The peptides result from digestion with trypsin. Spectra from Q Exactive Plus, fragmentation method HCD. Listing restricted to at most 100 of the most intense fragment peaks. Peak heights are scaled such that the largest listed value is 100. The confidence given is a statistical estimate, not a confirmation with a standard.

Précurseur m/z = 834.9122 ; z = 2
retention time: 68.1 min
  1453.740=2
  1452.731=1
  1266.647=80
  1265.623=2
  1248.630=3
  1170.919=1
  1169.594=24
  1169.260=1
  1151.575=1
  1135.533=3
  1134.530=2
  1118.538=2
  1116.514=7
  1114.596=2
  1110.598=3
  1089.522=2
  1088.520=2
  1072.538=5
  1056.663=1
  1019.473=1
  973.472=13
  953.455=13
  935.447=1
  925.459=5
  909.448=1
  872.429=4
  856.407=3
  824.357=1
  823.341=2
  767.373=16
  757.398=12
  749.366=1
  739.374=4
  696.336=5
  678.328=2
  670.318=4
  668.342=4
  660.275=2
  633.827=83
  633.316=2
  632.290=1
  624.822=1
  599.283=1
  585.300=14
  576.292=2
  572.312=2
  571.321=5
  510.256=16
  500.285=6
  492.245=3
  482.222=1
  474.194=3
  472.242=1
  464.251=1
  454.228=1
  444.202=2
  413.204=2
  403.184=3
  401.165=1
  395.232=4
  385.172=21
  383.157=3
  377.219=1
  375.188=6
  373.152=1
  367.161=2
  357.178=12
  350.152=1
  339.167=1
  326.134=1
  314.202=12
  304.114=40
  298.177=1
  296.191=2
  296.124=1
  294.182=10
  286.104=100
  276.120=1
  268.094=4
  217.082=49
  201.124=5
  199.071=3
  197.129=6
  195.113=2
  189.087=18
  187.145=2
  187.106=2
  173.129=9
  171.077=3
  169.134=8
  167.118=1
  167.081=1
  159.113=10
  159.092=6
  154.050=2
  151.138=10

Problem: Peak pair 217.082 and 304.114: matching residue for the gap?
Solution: Delta = 87.032; match: serine (S) (residue mass 87.032).

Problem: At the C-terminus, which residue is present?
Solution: That is lysine (K).

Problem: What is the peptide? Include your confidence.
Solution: SESVPPVTDWAWYK[Label:2H(4)] (prob. 99%)

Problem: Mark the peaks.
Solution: y1 = 151.138, y2 = 314.202, y3 = 500.285, y4 = 571.321, y5 = 757.398, y6 = 872.429, y7 = 973.472, y8 = 1072.538, y9 = 1169.594, y9²⁺ = 585.300, y10 = 1266.647, y10²⁺ = 633.827, b2 = 217.082, b3 = 304.114, b4 = 403.184, y2-H2O = 296.191, y9-H2O = 1151.575, y9-H2O²⁺ = 576.292, y10-H2O = 1248.630, y10-H2O²⁺ = 624.822, b2-H2O = 199.071, b3-H2O = 286.104, b4-H2O = 385.172, b5-H2O = 482.222, a2 = 189.087, a3 = 276.120, a4 = 375.188, internal SV-CO = 159.113, internal PP-CO = 167.118, internal VP-CO = 169.134, internal VT-CO = 173.129, internal SV = 187.106, internal PP = 195.113, internal VP = 197.129, internal VT = 201.124, internal VPP = 294.182, internal PVT = 298.177, internal WY = 350.152, internal DWA = 373.152, internal PPVT = 395.232, internal ESVP = 413.204, internal WAW = 444.202, internal PPVTD = 510.256, internal PVTDW = 599.283, internal PVTDWA = 670.318, internal PPVTDW = 696.336, immonium W = 159.092

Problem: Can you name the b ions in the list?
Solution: b2, b3 and b4.

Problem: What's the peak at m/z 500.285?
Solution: At m/z 500.285: y3, corresponding to the last 3 residues (WYK), charge 1+.

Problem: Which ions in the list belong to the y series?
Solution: y1, y2, y3, y4, y5, y6, y7, y8, y9 and y10.

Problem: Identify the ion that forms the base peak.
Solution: The signal at m/z 286.104 corresponds to b3-H2O, namely the first 3 residues (SES), charge 1+ after loss of water.